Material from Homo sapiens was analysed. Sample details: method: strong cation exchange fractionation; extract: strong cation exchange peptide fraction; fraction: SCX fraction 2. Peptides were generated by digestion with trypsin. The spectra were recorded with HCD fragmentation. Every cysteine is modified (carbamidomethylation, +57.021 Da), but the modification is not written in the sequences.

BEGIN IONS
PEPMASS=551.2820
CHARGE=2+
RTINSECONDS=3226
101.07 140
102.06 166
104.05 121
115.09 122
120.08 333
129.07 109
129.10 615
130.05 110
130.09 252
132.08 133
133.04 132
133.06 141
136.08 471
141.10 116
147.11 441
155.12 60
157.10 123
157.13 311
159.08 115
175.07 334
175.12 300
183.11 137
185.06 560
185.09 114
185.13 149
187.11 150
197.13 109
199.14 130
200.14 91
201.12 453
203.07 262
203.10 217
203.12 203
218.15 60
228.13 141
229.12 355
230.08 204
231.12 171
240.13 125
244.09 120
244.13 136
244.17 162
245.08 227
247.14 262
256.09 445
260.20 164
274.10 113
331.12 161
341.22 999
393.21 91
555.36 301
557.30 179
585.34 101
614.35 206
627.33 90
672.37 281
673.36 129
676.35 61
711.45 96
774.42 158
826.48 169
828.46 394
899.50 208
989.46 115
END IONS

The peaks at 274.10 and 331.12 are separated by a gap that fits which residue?
The spacing of 57.02 matches glycine (G), whose residue mass is 57.02.

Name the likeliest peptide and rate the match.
{"DSAGVSPFPPK": 0.99}

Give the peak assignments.
- 147.11: y1
- 244.17: y2
- 341.22: y3
- 585.34: y5
- 672.37: y6
- 828.46: y8
- 899.50: y9
- 203.07: b2
- 274.10: b3
- 331.12: b4
- 129.10: y1-H2O
- 130.09: y1-NH3
- 185.06: b2-H2O
- 256.09: b3-H2O
- 175.07: a2
- 228.13: AGV internal
- 244.13: GVS internal
- 120.08: imm(F)

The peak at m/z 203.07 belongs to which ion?
m/z 203.07 is due to b2, that is, the first 2 residues (DS), charge 1+.

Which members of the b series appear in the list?
b2, b3 and b4.

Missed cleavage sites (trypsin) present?
No missed cleavages.